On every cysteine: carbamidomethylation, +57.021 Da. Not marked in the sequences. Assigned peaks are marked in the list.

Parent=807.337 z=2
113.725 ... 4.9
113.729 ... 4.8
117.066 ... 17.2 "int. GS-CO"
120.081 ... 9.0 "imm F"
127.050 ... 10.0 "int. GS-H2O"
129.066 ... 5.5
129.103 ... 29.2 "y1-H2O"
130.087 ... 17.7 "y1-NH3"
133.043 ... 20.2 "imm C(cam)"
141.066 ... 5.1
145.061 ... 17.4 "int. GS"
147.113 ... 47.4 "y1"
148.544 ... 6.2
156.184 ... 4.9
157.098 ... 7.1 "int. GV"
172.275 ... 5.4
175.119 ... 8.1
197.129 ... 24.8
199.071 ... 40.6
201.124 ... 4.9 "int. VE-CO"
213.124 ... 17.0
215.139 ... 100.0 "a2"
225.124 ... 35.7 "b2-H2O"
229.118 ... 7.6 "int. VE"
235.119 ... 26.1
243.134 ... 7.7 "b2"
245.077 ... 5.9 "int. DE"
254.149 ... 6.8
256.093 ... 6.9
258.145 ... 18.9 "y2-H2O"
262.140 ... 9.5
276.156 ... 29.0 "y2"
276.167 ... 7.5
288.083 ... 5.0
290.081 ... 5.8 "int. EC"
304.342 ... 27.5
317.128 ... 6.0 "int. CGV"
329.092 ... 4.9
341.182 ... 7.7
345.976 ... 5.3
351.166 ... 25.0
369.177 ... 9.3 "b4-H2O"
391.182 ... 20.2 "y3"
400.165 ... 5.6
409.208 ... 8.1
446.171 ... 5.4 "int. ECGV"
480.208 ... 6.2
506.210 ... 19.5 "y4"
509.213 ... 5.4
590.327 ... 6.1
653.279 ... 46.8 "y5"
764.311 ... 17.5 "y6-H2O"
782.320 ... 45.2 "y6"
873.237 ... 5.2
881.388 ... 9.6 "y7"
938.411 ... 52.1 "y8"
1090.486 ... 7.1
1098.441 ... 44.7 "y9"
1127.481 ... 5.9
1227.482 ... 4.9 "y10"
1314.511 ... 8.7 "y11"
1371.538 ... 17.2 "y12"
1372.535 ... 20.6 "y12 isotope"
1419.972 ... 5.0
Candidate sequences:
* ELGSECGVEFDDEK | 0.99
PTMs: only the fixed ones | Molecular formula: C66H100N16O29S | Share of listed intensity explained: 70% | Backbone bonds with an ion: 12 of 13 | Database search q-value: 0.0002 | Residues whose order the peaks leave open: E1-L2

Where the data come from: The protease here was trypsin. The spectra were recorded on Q Exactive.